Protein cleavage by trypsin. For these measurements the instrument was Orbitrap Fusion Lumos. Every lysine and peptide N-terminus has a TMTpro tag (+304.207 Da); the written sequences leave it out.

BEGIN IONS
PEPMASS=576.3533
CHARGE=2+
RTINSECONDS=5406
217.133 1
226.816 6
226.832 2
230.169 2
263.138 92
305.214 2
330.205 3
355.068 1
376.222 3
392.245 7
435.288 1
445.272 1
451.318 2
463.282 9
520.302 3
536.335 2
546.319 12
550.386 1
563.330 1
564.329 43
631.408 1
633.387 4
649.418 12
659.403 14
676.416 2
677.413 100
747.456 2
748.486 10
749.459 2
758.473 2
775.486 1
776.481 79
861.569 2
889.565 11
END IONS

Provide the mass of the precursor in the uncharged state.
Subtract 1.00728 from the m/z and multiply the result by 2: 1150.692 Da.

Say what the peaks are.
263.138 [y2], 305.214 [tag ion], 376.222 [y3], 392.245 [b1], 435.288 [a2], 445.272 [b2-18], 463.282 [b2], 536.335 [a3], 546.319 [b3-18], 564.329 [b3], 649.418 [a4], 659.403 [b4-18], 677.413 [b4], 748.486 [a5], 758.473 [b5-18], 776.481 [b5], 861.569 [a6], 889.565 [b6]

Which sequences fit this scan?
  SATLVIPF, 99%

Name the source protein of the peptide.
Putative chemotaxis protein CheX (cheX, Q6MM24), residues 143 to 150.

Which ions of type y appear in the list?
y2 and y3.